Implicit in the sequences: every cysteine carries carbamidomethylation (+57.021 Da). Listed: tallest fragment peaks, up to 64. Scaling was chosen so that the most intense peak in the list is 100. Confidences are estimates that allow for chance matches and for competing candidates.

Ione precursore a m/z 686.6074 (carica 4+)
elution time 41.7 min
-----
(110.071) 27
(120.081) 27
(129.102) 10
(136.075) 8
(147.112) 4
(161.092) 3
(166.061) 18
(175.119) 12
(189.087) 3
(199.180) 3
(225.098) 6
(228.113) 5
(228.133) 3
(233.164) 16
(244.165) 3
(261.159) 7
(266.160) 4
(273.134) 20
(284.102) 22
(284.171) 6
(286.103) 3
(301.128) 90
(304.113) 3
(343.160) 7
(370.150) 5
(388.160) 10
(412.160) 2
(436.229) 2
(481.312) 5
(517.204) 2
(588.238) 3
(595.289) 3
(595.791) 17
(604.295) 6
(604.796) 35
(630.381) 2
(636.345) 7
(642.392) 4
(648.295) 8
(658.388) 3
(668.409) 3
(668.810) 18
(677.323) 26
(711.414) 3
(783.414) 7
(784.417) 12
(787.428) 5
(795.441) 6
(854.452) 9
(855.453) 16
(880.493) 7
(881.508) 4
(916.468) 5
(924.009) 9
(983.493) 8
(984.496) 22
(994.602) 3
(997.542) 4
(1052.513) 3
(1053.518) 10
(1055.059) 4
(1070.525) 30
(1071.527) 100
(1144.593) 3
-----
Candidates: {"IFTSDADFSGITNDHKLAVSQVIHK": 0.99}
Modified residues: none
Molecular formula: C122H191N33O39
Calculated monoisotopic mass: 2742.3977 Da
Error: +1.0 ppm
Matched intensity: 18%
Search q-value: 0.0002
Observed mass: 2742.400 Da
Order taken from the database: I1-F2, T3-A6, G10-I11, T12-D14, H15-K16, L17-V19, S20-I23
Peak annotations:
-----
(110.071) 27 Imm-H
(120.081) 27 Imm-F
(129.102) 10 y1-H2O
(136.075) 8 ?
(147.112) 4 y1
(161.092) 3 ?
(166.061) 18 ?
(175.119) 12 ?
(189.087) 3 ?
(199.180) 3 ?
(225.098) 6 ?
(228.113) 5 ?
(228.133) 3 ?
(233.164) 16 a2
(244.165) 3 ?
(261.159) 7 b2
(266.160) 4 y2-H2O
(273.134) 20 ?
(284.102) 22 ?
(284.171) 6 y2
(286.103) 3 ?
(301.128) 90 ?
(304.113) 3 ?
(343.160) 7 ?
(370.150) 5 ?
(388.160) 10 ?
(412.160) 2 ?
(436.229) 2 ?
(481.312) 5 ?
(517.204) 2 ?
(588.238) 3 ?
(595.289) 3 ?
(595.791) 17 ?
(604.295) 6 ?
(604.796) 35 ?
(630.381) 2 y11²⁺
(636.345) 7 ?
(642.392) 4 ?
(648.295) 8 ?
(658.388) 3 ?
(668.409) 3 ?
(668.810) 18 ?
(677.323) 26 ?
(711.414) 3 y6
(783.414) 7 ?
(784.417) 12 ?
(787.428) 5 ?
(795.441) 6 y14²⁺
(854.452) 9 ?
(855.453) 16 ?
(880.493) 7 y16²⁺
(881.508) 4 ?
(916.468) 5 ?
(924.009) 9 y17²⁺
(983.493) 8 ?
(984.496) 22 ?
(994.602) 3 y9
(997.542) 4 y18²⁺
(1052.513) 3 ?
(1053.518) 10 ?
(1055.059) 4 y19²⁺
(1070.525) 30 ?
(1071.527) 100 ?
(1144.593) 3 ?
-----

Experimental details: The digesting enzyme was trypsin. Instrument: Q Exactive HF-X.